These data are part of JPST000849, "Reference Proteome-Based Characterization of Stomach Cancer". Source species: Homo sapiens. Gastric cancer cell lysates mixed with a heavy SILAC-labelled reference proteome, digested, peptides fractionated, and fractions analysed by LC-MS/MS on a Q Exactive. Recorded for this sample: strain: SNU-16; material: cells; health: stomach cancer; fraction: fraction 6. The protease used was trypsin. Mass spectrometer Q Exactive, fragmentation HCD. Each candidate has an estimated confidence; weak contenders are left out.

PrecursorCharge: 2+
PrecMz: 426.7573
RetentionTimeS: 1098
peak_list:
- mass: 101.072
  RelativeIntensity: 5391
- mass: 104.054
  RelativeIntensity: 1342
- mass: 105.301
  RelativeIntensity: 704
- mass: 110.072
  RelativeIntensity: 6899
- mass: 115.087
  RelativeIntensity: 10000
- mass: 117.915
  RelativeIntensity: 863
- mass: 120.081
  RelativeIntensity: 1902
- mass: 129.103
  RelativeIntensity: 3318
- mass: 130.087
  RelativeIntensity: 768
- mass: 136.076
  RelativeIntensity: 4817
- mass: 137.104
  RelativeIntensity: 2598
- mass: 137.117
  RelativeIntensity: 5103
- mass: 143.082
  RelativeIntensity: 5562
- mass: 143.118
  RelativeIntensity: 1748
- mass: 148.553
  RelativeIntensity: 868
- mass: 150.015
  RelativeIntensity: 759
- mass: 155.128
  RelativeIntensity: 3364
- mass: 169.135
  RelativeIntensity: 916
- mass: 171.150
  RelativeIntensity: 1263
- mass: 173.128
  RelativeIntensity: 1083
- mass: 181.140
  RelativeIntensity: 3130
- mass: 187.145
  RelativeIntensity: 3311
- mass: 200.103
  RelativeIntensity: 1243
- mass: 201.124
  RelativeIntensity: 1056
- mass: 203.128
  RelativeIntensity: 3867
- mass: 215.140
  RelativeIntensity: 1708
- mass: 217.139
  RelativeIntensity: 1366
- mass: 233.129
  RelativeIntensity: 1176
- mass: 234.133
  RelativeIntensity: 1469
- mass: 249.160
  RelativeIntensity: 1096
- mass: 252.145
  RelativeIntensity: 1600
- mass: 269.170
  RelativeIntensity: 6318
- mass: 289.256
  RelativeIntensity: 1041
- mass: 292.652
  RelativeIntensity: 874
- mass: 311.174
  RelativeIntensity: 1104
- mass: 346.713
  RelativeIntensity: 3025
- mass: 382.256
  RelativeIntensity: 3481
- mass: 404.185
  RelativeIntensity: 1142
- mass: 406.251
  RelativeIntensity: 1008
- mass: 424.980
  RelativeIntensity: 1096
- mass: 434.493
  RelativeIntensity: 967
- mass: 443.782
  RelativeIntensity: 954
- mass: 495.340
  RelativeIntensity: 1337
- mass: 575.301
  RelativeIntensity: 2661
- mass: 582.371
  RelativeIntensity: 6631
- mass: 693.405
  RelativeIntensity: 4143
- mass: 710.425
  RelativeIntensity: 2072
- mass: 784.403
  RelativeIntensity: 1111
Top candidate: AAQSLLNK(+8.01)
Confidence: very strong
PTMs: a heavy SILAC label on K8
Mass error: +5.2 ppm
Share of listed intensity explained: 47%
Annotation:
101.072 Q immonium
115.087 a2
137.117 y1-H2O
143.082 b2
155.128 y1
252.145 y2-NH3
269.170 y2
346.713 y6-H2O^2+
382.256 y3
495.340 y4
582.371 y5
693.405 y6-NH3